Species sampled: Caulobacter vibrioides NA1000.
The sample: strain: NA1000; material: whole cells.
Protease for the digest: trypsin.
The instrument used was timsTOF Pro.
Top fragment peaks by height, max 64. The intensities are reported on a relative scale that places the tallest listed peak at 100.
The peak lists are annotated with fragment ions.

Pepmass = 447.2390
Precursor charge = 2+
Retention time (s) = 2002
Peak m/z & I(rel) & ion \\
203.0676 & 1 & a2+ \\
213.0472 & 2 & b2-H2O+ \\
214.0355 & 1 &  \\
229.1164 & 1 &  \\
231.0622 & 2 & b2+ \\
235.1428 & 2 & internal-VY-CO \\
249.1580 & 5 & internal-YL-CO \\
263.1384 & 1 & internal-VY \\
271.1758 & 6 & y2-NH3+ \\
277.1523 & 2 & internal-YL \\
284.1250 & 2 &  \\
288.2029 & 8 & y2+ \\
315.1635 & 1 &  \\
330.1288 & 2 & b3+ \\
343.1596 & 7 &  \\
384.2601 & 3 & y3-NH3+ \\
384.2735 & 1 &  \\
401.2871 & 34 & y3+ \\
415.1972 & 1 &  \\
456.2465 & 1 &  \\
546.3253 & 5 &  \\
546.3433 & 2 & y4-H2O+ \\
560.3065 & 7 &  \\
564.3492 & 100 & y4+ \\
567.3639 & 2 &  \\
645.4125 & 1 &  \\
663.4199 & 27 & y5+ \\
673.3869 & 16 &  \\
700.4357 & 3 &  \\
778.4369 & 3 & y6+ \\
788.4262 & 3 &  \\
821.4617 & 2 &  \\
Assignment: DDVYLLR
Chance of being right: 0.99
Also possible: none in contention
PTMs: none | Monoisotopic mass: 892.4654 Da | Explained intensity: 79% | Backbone bonds with an ion: 5 of 6 | From protein: 2-oxoglutarate dehydrogenase E1 component (sucA, A0A0H3C4B5) | Protein's organism: Caulobacter vibrioides